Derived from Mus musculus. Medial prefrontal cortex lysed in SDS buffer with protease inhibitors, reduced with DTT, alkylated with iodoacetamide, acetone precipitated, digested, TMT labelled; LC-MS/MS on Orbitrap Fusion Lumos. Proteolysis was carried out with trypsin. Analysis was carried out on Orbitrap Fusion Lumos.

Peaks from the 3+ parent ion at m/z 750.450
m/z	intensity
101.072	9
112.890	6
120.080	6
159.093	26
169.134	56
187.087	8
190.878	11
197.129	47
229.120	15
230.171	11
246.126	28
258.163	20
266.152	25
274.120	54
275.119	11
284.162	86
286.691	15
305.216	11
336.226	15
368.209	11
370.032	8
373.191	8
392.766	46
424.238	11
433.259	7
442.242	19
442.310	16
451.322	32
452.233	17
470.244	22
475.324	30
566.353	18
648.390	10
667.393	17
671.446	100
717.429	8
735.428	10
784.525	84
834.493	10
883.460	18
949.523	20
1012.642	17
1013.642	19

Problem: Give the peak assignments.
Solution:
m/z 451.322: y1 +K[TMTpro]
m/z 566.353: y2 +D
m/z 667.393: y3 +T
m/z 883.460: y5 +SE
m/z 442.242: y5²⁺
m/z 475.324: b2 +[TMTpro]-GL
m/z 671.446: b4 +PV
m/z 784.525: b5 +L
m/z 1012.642: b7 +VE
m/z 101.072: imm(Q)
m/z 305.216: whole tag
m/z 1013.642: b7 iso1

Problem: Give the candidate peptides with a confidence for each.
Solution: [TMTpro]-GLPVLVELLQSETDK[TMTpro] (prob. 99%)